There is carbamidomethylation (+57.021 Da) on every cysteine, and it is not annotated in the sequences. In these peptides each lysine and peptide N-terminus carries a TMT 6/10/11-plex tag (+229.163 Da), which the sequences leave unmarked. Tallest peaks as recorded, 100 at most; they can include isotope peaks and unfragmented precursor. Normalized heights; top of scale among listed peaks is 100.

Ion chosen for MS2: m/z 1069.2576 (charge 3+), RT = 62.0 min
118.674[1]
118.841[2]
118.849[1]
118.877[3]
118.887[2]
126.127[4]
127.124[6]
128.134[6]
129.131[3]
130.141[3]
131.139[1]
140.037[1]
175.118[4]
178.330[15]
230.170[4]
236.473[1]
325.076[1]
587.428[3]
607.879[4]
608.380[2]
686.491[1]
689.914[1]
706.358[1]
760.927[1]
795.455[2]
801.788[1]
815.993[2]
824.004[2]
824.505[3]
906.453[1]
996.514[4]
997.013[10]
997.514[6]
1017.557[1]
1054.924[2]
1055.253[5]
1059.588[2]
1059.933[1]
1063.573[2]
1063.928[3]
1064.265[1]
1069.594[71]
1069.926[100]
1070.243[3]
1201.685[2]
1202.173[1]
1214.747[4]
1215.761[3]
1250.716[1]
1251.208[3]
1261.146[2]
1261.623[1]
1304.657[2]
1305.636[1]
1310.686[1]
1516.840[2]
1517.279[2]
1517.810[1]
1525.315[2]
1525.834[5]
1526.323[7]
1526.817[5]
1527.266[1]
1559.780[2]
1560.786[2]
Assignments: 175.12 y1 +R, 706.36 y6, 906.45 y8 +TV, 1304.66 y12, 1559.78 y15 +PAS, 996.51 y18++ +YIR, 587.43 b1 +K, 686.49 b2 +V, 1214.75 b7, 607.88 b7++, 824.00 b10++ +YIR, 1250.72 b19++, 1063.57 prec-NH3+++, 230.17 cleaved tag, 126.13 reporter ion, 127.12 reporter ion, 128.13 reporter ion, 129.13 reporter ion, 130.14 reporter ion, 131.14 reporter ion, 608.38 b7++ isotope, 824.51 b10++ isotope, 1251.21 b19++ isotope, 1560.79 y15 isotope
Putative peptide: KVNVTVDYIRPASPATETVPAFSER
Chance of being right: 0.90
Calculated monoisotopic mass: 3204.7549 Da | Mass error: -1.2 ppm | Explained intensity: 19% | Source protein: Staphylococcal nuclease domain-containing protein 1 (SND1, Q7KZF4) | Protein positions: 414-438 | Observed mass: 3204.751 Da

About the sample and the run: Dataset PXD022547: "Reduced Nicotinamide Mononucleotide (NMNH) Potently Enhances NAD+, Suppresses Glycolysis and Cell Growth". The sample comes from Homo sapiens. Experimental condition: material: cultured cells. Protease for the digest: trypsin. Peptides were fragmented with HCD and the spectra were recorded on Orbitrap Fusion Lumos.